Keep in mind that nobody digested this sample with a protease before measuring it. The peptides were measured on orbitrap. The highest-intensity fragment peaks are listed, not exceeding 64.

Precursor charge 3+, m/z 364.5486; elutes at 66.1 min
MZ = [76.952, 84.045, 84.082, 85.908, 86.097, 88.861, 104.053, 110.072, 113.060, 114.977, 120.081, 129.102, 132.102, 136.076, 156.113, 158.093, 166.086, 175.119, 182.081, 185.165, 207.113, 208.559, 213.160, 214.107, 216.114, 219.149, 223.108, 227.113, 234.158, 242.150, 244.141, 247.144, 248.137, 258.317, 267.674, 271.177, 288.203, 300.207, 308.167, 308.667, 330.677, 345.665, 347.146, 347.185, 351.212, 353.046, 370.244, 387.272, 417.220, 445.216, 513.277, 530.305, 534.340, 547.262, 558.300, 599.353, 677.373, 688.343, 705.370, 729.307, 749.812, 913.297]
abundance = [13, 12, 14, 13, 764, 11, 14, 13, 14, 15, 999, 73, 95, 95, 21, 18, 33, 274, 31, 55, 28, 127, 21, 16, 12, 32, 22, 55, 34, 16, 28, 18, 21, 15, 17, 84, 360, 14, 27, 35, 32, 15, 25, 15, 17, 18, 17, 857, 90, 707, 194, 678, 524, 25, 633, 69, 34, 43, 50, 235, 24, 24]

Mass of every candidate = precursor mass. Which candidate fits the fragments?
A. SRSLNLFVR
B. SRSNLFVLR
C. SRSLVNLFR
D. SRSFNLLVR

Option B. Tally of matched b and y ions: 5 for A, 9 for B, 2 for C and 4 for D.

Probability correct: 99%
Fragment ions: 175.119 [y1], 288.203 [y2], 387.272 [y3], 534.340 [y4], 267.674 [y4²⁺], 244.141 [b2], 445.216 [b4], 558.300 [b5], 705.370 [b6], 158.093 [y1-NH3], 271.177 [y2-NH3], 370.244 [y3-NH3], 227.113 [b2-NH3], 214.107 [b4-H2O²⁺], 688.343 [b6-NH3], 417.220 [a4], 530.305 [a5], 677.373 [a6], 185.165 [int VL-CO], 213.160 [int VL], 219.149 [int FV-CO], 247.144 [int FV], 86.097 [immonium L/I], 120.081 [immonium F]